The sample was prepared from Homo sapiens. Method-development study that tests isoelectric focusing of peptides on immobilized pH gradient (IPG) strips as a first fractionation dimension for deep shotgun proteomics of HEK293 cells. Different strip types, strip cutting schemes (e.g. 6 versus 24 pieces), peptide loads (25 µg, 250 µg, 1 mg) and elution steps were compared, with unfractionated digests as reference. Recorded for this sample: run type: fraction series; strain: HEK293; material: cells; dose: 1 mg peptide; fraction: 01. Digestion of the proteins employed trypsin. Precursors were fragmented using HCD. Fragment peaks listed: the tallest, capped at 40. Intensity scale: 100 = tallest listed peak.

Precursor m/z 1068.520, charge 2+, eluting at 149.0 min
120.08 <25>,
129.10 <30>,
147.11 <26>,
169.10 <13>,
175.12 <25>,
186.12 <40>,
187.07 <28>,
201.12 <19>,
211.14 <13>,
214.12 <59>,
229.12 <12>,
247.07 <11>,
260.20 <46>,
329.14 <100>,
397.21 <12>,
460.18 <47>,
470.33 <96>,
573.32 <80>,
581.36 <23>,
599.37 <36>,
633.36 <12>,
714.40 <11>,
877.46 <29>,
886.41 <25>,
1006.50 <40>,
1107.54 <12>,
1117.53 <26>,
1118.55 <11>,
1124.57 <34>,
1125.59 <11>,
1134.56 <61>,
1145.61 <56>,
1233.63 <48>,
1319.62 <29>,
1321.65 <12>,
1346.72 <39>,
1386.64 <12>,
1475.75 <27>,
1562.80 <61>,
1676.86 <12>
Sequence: NVDMLSELVQEYDEPILK with an M+1 precursor
Confidence in the match: probable
Calculated monoisotopic mass: 2134.0504 Da
Explained intensity: 68%
Bonds covered: 15 of 17
Taxon: Homo sapiens
Order not fixed by the main ion series: N1-V2, P15-I16
Peak assignments: {"b3": 329.14, "y4": 470.33, "y9": 1134.56, "y13": 1562.80, "b2": 214.12, "y10": 1233.63, "b4": 460.18, "y2": 260.20, "a2": 186.12, "y8": 1006.50, "y11": 1346.72, "y5": 599.37, "y1-18": 129.10, "y7": 877.46, "y12": 1475.75, "y9-17": 1117.53, "y1": 147.11, "y5-18": 581.36, "int. LS": 201.12, "int. PI": 211.14, "int. DM": 247.07, "y6": 714.40}